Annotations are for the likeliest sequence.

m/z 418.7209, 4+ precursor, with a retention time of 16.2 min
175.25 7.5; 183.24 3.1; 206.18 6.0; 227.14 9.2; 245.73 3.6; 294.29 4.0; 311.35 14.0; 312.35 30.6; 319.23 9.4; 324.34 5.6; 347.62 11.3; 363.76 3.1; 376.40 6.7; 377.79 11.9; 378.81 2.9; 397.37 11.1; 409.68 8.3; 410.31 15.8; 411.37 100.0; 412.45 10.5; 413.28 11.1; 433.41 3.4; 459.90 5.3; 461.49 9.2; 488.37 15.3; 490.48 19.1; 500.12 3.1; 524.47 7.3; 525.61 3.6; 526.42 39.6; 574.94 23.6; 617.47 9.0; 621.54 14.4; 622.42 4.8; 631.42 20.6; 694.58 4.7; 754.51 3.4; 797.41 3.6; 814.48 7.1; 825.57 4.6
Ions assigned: [(175.25, "y1"), (206.18, "y3++"), (294.29, "y2-H2O"), (311.35, "y5++"), (312.35, "y2"), (377.79, "b4++"), (411.37, "y3"), (412.45, "y3 isotope"), (413.28, "b5++"), (459.90, "y8++"), (488.37, "b2"), (524.47, "y4"), (526.42, "b7++"), (574.94, "b8++"), (617.47, "b3"), (621.54, "y5"), (631.42, "b9++"), (754.51, "b4"), (825.57, "b5")]
Candidates, best first:
- (tmt)-EEEHAPEPIVHR - 0.99
Mods: a TMT 6/10/11-plex tag on the N-terminus | Chemical formula: C70[13C]4H115N20[15N]O23 | Calculated mass: 1670.8579 Da | Error: -2.0 ppm | Explained intensity: 69% | Bond coverage: 9 of 11 | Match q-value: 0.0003 | Protein match: Cardiomyopathy-associated protein 5 (Cmya5, Q70KF4) | Species: Mus musculus | Order not fixed by the main ion series: E1-E2, P6-E7

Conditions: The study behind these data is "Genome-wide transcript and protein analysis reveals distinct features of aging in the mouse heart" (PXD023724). Biological source: Mus musculus. Sample conditions: strain: Diversity Outbred; material: heart; mixed in run: 10 mice of ages 6, 12 and 18 months, both sexes. Proteins were cut into peptides with trypsin. MS2 spectra: CID, acquired on Orbitrap Fusion. Low-resolution MS/MS; allow 0.5 m/z on fragment masses.